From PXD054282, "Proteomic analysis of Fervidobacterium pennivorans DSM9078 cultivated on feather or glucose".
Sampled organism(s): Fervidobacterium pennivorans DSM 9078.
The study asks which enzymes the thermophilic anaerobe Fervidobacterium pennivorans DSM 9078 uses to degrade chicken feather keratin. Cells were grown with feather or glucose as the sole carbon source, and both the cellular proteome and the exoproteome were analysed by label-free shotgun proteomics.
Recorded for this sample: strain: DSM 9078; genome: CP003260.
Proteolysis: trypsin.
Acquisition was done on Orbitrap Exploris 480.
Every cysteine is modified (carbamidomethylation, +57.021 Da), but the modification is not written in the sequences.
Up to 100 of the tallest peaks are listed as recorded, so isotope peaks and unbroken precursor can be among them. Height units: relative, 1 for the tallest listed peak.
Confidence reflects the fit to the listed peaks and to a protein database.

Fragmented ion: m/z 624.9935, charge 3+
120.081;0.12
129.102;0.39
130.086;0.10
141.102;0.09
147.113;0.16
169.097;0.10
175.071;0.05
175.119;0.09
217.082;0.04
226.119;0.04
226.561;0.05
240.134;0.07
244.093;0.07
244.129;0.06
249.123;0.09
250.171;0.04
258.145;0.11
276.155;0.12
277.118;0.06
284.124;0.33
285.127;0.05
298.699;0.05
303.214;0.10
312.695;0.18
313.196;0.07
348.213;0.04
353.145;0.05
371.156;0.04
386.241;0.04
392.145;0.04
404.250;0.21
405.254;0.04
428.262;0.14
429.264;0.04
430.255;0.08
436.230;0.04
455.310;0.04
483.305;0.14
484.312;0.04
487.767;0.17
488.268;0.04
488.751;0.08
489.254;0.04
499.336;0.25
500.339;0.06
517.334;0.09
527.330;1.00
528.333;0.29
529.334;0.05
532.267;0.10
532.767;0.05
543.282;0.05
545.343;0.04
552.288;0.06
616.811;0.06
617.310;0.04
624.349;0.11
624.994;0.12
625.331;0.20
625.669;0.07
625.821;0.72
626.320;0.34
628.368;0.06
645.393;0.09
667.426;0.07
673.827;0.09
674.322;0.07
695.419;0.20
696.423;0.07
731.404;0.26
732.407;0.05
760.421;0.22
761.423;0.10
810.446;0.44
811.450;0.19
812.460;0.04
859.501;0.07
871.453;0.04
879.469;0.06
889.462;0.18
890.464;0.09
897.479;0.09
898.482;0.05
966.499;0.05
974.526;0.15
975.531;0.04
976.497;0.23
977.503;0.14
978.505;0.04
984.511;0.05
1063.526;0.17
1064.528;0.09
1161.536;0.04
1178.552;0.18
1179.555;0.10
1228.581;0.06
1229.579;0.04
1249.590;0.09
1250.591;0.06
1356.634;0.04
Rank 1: GRITVPADSSEDQIKEK
Probability: 0.99
Competing matches: none
Modified residues: none; Formula: C78H133N23O30; Precursor mass error: -0.1 ppm; Matched intensity: 71%; Cleavages seen: 13 of 16; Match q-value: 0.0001; Species: Fervidobacterium pennivorans; Precursor neutral mass: 1871.959 Da
Assigned peaks: y1 147.113 | y2 276.155 | y3 404.250 | y4 517.334 | y5 645.393 | y6 760.421 | y7 889.462 | y8 976.497 | y8(2+) 488.751 | y9 1063.526 | y9(2+) 532.267 | y10 1178.552 | y11 1249.590 | y12(2+) 673.827 | b4 428.262 | b5 527.330 | b6(2+) 312.695 | b7 695.419 | b7(2+) 348.213 | b8 810.446 | b9 897.479 | b10 984.511 | b12 1228.581 | b13 1356.634 | y1-18 129.102 | y1-17 130.086 | y2-18 258.145 | y3-18 386.241 | y5-17 628.368 | y7-18 871.453 | y7-18(2+) 436.230 | y10-17 1161.536 | b9-18 879.469 | b10-18 966.499 | a5 499.336 | a7 667.426 | precursor(3+) 624.994 | PA-28 internal 141.102 | PA internal 169.097 | SS internal 175.071 | SE internal 217.082 | DQ internal 244.093 | PAD internal 284.124 | PADS internal 371.156 | PAD internal 13C 285.127 | b6(2+) 13C 313.196 | y3 13C 405.254 | b4 13C 429.264 | y8(2+) 13C 489.254 | a5 13C 500.339 | b5 13C 528.333 | b5 13C2 529.334 | y9(2+) 13C 532.767 | precursor(3+) 13C 625.331 | precursor(3+) 13C2 625.669 | b7 13C 696.423 | y6 13C 761.423 | b8 13C 811.450 | b8 13C2 812.460 | y7 13C 890.464 | b9 13C 898.482 | y8 13C 977.503 | y8 13C2 978.505 | y9 13C 1064.528 | y10 13C 1179.555 | b12 13C 1229.579 | y11 13C 1250.591